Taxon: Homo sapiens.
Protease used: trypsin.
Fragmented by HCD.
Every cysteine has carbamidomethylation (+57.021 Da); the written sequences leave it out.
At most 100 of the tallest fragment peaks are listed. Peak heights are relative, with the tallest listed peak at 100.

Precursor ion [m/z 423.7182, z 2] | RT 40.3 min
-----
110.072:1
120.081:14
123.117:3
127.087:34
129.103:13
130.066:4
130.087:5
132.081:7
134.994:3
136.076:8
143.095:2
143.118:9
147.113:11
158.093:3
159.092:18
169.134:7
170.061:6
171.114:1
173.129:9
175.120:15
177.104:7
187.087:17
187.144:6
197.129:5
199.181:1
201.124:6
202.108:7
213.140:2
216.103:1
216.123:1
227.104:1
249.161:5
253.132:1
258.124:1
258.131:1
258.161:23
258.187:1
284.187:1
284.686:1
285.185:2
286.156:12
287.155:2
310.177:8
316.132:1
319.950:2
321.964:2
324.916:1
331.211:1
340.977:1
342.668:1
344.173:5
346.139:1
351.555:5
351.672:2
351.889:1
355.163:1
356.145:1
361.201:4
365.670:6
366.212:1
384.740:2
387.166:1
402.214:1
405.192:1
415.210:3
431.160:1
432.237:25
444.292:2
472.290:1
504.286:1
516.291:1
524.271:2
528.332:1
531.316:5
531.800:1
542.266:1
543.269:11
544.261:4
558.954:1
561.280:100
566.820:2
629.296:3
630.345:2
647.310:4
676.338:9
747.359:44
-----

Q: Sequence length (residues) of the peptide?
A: Number of residues: 6.

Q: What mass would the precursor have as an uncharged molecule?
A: The expression (m/z − 1.00728) × 2 evaluates to 845.422 Da.

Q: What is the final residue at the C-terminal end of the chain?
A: R, that is, arginine.

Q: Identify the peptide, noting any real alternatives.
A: VWEAWR, probability 99%

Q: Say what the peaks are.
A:
158.093,y1-NH3
159.092,Imm-W
175.120,y1
258.124,AW internal
258.161,a2
286.156,b2
316.132,WE internal
344.173,y2-NH3
361.201,y2
365.670,y5-NH3^2
387.166,WEA internal
432.237,y3
543.269,y4-H2O
561.280,y4
747.359,y5